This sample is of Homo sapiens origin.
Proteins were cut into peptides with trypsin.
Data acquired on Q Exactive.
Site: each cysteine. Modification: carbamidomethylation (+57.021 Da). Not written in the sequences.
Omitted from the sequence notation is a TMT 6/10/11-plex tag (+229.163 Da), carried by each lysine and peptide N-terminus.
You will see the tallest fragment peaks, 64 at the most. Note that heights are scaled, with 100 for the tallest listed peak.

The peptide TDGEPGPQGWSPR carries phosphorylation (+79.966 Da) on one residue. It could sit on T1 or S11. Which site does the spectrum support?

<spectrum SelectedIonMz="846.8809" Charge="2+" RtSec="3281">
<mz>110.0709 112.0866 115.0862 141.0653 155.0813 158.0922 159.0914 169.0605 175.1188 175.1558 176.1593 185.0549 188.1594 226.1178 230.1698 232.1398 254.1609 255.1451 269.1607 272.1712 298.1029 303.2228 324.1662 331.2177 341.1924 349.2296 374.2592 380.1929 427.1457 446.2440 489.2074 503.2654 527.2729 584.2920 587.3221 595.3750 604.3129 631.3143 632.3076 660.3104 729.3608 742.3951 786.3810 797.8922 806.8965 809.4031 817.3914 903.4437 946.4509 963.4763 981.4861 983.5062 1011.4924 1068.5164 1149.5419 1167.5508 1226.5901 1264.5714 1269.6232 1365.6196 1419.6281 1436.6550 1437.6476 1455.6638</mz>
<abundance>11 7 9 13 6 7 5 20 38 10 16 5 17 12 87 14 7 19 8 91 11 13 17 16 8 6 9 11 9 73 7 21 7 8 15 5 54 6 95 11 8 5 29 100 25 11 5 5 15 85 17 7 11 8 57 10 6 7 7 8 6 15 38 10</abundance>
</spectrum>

Ion evidence (b2 at 446.2440, b4 at 632.3076 and b6 at 786.3810) fits S11, not T1. It sits on S11: TDGEPGPQGWS[Phospho]PR.

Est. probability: 99%
Fragment annotation:
112.0866: imm. R-NH3
155.0813: internal-PG
158.0922: y1-NH3
159.0914: imm. W
175.1188: y1
226.1178: internal-PQ
230.1698: cleaved tag
254.1609: y2-H2O
255.1451: y2-NH3
272.1712: y2
303.2228: a1
331.2177: b1
341.1924: y3-H3PO4
380.1929: internal-PGPQ
446.2440: b2
503.2654: b3
527.2729: y4-H3PO4
584.2920: y5-H3PO4
604.3129: a4
632.3076: b4
729.3608: b5
786.3810: b6
797.8922: parent-H3PO4^2
809.4031: y7-H3PO4
963.4763: y9-H3PO4
1011.4924: b8
1068.5164: b9
1149.5419: y11-H3PO4
1264.5714: y12-H3PO4